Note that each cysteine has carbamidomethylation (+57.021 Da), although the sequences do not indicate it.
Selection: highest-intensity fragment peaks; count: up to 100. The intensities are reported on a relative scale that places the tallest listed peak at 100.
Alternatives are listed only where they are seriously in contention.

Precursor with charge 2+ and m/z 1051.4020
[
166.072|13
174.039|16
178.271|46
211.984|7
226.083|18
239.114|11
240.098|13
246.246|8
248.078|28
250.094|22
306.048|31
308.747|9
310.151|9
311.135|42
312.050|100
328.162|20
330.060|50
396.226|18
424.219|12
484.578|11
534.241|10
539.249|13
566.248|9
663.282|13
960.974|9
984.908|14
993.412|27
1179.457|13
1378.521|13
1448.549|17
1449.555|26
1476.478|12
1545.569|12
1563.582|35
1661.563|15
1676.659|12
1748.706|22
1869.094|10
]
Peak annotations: no assignments
Match: no confident match

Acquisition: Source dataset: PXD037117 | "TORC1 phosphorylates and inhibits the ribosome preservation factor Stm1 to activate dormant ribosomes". The study covers Saccharomyces cerevisiae and Homo sapiens. The sample: extract: phosphopeptides (Fe(III)-IMAC enrichment). Spectra were acquired on Orbitrap Fusion Lumos.